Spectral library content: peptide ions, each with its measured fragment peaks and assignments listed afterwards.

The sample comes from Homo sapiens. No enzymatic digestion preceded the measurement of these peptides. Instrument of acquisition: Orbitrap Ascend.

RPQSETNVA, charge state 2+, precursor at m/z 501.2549
#1 110.071;12
#2 129.102;23
#3 135.035;10
#4 141.102;12
#5 157.097;54
#6 185.092;27
#7 189.087;15
#8 189.124;20 y_2
#9 216.097;12
#10 238.119;17
#11 254.162;35 b_2
#12 256.130;20
#13 341.170;22 b_6-H2O 2+
#14 352.689;11
#15 382.220;17 b_3
#16 401.215;19
#17 407.197;16 b_7 2+
#18 409.230;20
#19 424.219;29
#20 434.220;12
#21 460.756;13
#22 469.764;40
#23 492.268;73
#24 492.757;55
#25 598.293;41 b_5
#26 659.383;19
#27 671.280;16
#28 681.332;13 b_6-H2O
#29 697.353;12
#30 699.340;47 b_6
#31 746.416;118
#32 755.412;11
#33 785.389;14 a_7
#34 795.375;52 b_7-H2O
#35 796.359;15 b_7-NH3
#36 813.386;504 b_7
#37 817.453;131
#38 870.446;118
#39 888.453;133
#40 902.495;46
#41 912.456;83 b_8
#42 914.505;193
#43 1001.537;1000
Certainty: 99%

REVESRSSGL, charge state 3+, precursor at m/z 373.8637
#1 110.071;28
#2 111.044;15
#3 129.102;29
#4 130.050;14
#5 132.102;46 y_1
#6 136.076;14
#7 143.118;22
#8 152.056;18
#9 184.019;11
#10 189.123;28 y_2
#11 222.508;11
#12 227.115;24
#13 238.959;11
#14 244.140;12 int SR
#15 254.161;28
#16 258.157;11 a_2
#17 268.979;16
#18 269.996;12
#19 285.009;24
#20 286.152;81 b_2
#21 286.454;12
#22 347.180;12
#23 356.071;357
#24 357.225;35 a_3
#25 358.068;400
#26 365.202;15
#27 385.218;96 b_3
#28 405.199;28
#29 408.719;27
#30 415.700;18
#31 421.745;14
#32 422.719;20 b_7 2+
#33 449.229;22
#34 451.229;22
#35 457.227;51 b_8-H2O 2+
#36 461.726;14
#37 465.741;19
#38 472.240;33
#39 475.226;19
#40 476.733;21
#41 514.262;82 b_4
#42 538.949;32
#43 540.944;40
#44 542.945;46
#45 571.013;87
#46 573.006;115
#47 575.007;131
#48 606.321;114 y_6
#49 618.321;19
#50 717.353;18 y_7-H2O
#51 735.366;19 y_7
#52 740.368;31 b_6-NH3
#53 757.395;107 b_6
#54 885.457;18
#55 886.444;52
#56 903.465;192 a_8
#57 931.459;113 b_8
#58 942.469;110
#59 958.471;111
#60 960.486;852 a_9
#61 965.786;19
#62 970.469;217 b_9-H2O
#63 988.481;1000 b_9
Certainty: 99%

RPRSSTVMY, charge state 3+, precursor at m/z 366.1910
#1 110.071;34
#2 115.087;13
#3 119.049;56
#4 120.081;14
#5 123.044;52
#6 126.055;11
#7 129.102;24
#8 132.102;15
#9 133.061;11
#10 136.076;338 imm Y
#11 138.055;67
#12 147.044;64
#13 152.071;12
#14 165.055;244
#15 168.066;19
#16 174.119;11
#17 182.081;224 y_1
#18 186.076;11
#19 195.113;11
#20 204.087;19
#21 254.162;31 b_2
#22 292.667;13 b_5 2+
#23 307.181;33
#24 313.122;14 y_2
#25 320.681;14
#26 321.197;10
#27 328.186;17
#28 342.698;20
#29 348.172;104
#30 350.190;16
#31 384.218;11
#32 392.233;81
#33 402.240;19
#34 410.240;12
#35 416.234;14
#36 422.236;11
#37 436.237;11
#38 467.770;19
#39 567.299;15 b_5-NH3
#40 617.361;11
#41 628.341;10 int PRSSTV
#42 640.355;11
#43 641.346;107
#44 650.335;14
#45 657.379;226 a_6
#46 667.365;142 b_6-H2O
#47 668.354;26 b_6-NH3
#48 685.374;394 b_6
#49 697.401;12
#50 704.391;12
#51 712.422;221
#52 725.397;14
#53 736.448;12
#54 738.435;30
#55 739.423;31
#56 740.419;142
#57 756.446;1000 a_7
#58 766.433;38 b_7-H2O
#59 767.417;67 b_7-NH3
#60 784.443;615 b_7
#61 819.441;10
#62 839.484;50
#63 887.488;311 a_8
#64 915.483;242 b_8
Certainty: 99%